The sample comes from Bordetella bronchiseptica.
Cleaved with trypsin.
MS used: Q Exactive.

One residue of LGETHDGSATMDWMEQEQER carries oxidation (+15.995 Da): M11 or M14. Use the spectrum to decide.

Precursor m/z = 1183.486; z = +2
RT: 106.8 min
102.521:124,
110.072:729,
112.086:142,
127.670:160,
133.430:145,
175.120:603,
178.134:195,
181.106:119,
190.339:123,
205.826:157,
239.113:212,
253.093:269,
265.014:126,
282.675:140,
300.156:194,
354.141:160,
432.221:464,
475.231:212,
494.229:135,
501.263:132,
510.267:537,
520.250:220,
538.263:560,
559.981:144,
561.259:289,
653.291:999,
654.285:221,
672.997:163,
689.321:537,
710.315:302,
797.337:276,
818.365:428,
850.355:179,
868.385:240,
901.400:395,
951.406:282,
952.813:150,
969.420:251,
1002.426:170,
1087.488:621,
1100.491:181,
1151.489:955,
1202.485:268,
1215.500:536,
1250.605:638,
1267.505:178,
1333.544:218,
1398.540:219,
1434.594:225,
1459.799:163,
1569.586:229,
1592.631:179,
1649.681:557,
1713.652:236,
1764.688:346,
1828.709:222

Judged by y8 at 1151.489 and b12 at 1215.500, the fit is to M14 and not to M11. M14 is the modified position, so the peptide reads LGETHDGSATMDWM[+15.9949]EQEQER.

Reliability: very high
Matched peaks: 110.072 -> imm. H | 112.086 -> imm. R-NH3 | 175.120 -> y1 | 239.113 -> internal TH | 253.093 -> internal HD | 300.156 -> b3 | 354.141 -> internal THD | 432.221 -> y3 | 510.267 -> a5 | 520.250 -> b5-H2O | 538.263 -> b5 | 561.259 -> y4 | 653.291 -> b6 | 689.321 -> y5 | 710.315 -> b7 | 797.337 -> b8 | 818.365 -> y6 | 850.355 -> b9-H2O | 868.385 -> b9 | 901.400 -> y7-CH4SO | 951.406 -> b10-H2O | 969.420 -> b10 | 1087.488 -> y8-CH4SO | 1151.489 -> y8 | 1215.500 -> b12 | 1333.544 -> y10-CH4SO | 1434.594 -> y11-CH4SO | 1649.681 -> y14-CH4SO | 1713.652 -> y14 | 1828.709 -> y15